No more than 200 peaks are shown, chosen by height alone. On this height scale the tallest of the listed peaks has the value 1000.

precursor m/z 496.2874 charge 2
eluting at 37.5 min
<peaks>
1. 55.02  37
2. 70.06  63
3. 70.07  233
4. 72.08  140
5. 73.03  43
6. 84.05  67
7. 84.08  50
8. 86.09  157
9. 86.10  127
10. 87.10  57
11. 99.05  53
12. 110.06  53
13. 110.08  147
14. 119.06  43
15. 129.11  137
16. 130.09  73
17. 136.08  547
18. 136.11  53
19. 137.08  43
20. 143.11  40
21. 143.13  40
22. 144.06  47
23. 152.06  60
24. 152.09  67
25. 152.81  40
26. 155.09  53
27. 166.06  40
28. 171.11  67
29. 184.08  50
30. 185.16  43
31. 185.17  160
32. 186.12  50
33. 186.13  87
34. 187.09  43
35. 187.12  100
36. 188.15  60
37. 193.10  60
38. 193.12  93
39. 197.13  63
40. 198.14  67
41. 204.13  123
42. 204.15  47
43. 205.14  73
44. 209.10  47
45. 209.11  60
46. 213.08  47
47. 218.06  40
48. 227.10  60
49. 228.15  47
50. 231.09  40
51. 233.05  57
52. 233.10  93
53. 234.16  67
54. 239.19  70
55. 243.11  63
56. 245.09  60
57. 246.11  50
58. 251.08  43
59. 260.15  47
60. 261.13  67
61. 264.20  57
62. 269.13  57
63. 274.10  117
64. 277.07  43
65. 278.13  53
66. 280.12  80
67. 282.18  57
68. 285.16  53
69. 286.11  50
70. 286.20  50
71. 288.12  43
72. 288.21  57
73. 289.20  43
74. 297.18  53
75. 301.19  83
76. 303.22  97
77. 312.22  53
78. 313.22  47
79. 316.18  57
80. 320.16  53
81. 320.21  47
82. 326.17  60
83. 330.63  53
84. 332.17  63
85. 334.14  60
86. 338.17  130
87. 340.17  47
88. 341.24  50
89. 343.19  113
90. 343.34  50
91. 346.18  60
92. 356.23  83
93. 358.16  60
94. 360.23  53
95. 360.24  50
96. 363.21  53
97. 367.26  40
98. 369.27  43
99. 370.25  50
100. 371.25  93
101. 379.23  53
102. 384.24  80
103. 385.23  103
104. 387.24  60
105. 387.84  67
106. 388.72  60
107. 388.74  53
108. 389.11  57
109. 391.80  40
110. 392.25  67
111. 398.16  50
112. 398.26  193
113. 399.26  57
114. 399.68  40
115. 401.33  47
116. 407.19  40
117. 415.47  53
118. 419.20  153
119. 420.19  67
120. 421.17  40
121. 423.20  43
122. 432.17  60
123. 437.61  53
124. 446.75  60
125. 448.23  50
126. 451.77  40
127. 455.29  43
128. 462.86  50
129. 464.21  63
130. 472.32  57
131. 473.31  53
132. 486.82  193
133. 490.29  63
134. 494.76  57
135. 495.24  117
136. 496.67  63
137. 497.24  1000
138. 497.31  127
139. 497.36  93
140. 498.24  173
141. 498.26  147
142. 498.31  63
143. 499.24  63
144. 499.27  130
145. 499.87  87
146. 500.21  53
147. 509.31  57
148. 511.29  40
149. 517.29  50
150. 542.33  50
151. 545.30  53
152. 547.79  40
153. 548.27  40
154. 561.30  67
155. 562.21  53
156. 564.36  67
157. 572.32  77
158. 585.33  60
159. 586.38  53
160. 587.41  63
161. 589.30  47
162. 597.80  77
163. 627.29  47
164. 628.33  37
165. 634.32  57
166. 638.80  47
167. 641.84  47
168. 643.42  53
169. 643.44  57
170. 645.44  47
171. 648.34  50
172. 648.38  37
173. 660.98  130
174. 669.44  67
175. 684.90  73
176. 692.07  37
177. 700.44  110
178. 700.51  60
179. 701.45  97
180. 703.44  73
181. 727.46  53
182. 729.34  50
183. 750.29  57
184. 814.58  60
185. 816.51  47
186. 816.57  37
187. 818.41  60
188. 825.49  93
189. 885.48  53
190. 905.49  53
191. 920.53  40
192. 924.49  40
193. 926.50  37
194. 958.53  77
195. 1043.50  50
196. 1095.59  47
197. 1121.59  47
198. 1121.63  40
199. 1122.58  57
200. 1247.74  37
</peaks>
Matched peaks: immonium Y (136.08), immonium L/I (86.09), immonium V (72.08), y2 (204.13), y4-NH3 (343.19), y8 (700.44), y4 (360.23), y5 (473.31), y7 (643.42), immonium K-NH3 (84.08), y2-H2O (186.12), immonium Y+i (137.08), y10 (920.53)
First choice: AGYGGIIGVGK, probability 0.60
Observed mass: 990.560 Da

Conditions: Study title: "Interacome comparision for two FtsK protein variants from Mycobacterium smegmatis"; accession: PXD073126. The material is from Mycolicibacterium smegmatis MKD8. Sample conditions: material: cell lysate; genotype: N-terminally truncated FtsK-HaloTag (sFtsK-HT); time: exponential phase (OD600 about 0.8); extract: HaloTag affinity pull-down, on-bead tryptic digest. Proteolytic enzyme: trypsin. Data acquired on Synapt XS.